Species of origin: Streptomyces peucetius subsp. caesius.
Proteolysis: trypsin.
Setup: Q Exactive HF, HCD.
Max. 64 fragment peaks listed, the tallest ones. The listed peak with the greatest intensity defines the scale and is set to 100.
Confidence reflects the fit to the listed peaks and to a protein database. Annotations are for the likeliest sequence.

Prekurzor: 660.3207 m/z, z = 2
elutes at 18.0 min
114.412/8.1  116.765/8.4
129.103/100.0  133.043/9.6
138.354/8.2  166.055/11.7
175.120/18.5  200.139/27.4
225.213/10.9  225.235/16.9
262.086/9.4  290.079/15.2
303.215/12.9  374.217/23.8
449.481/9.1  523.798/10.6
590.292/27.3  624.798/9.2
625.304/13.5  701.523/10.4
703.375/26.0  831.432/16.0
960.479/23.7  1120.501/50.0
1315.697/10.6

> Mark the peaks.
y1 +R: 175.120
y3 +QA: 374.217
y5 +TD: 590.292
y6 +L: 703.375
y7 +Q: 831.432
y8 +E: 960.479
y9 +C(cam): 1120.501
y10 2+ +K: 624.798
b2 +AK: 200.139
int(C(cam)E-CO): 262.086
int(C(cam)E): 290.079
immonium C(cam): 133.043
y10 2+ isotope: 625.304

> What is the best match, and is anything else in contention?
- AKC(cam)EQLTDQAR [very high, 99%]

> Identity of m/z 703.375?
At m/z 703.375 the ion is y6, which denotes the last 6 residues (LTDQAR), charge 1+.

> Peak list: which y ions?
y1, y3, y5, y6, y7, y8, y9 and y10.

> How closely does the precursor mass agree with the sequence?
Referenced to the computed m/z of 660.3223, the error is -2.3 ppm.

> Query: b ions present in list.
b2.